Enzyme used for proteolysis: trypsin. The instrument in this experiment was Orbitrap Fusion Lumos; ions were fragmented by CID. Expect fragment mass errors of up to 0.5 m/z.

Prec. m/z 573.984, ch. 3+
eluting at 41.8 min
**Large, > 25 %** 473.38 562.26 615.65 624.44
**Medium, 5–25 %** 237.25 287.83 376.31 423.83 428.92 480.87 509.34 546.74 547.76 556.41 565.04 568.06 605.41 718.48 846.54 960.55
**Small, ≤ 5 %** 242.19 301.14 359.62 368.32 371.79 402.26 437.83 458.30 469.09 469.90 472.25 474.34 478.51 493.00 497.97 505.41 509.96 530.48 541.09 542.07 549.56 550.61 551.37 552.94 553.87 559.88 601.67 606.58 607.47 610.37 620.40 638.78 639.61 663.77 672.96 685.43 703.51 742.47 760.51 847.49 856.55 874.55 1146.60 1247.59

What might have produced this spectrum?
(tmt)-EVM(ox)LQNGETPK(tmt) (confidence 99%)

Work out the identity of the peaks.
- 237.25: y(2)++
- 287.83: y(3)++
- 371.79: y(5)-H2O++
- 376.31: y(1)+
- 423.83: b(5)++
- 428.92: y(6)-H2O++
- 437.83: y(6)++
- 458.30: b(2)+
- 473.38: y(2)+
- 474.34: y(2)+ isotope
- 480.87: b(6)++
- 509.34: b(7)++
- 556.41: y(3)-H2O+
- 565.04: b(8)-H2O++
- 568.06: precursor-H2O+++
- 605.41: b(3)+
- 606.58: b(3)+ isotope
- 615.65: b(9)-H2O++
- 624.44: b(9)++
- 685.43: y(4)-H2O+
- 703.51: y(4)+
- 718.48: b(4)+
- 742.47: y(5)-H2O+
- 760.51: y(5)+
- 846.54: b(5)+
- 847.49: b(5)+ isotope
- 856.55: y(6)-H2O+
- 874.55: y(6)+
- 960.55: b(6)+
- 1146.60: b(8)+
- 1247.59: b(9)+

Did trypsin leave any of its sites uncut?
There are none.

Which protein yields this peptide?
Chromodomain-helicase-DNA-binding protein 4 (CHD4, Q14839), residues 1671 to 1681.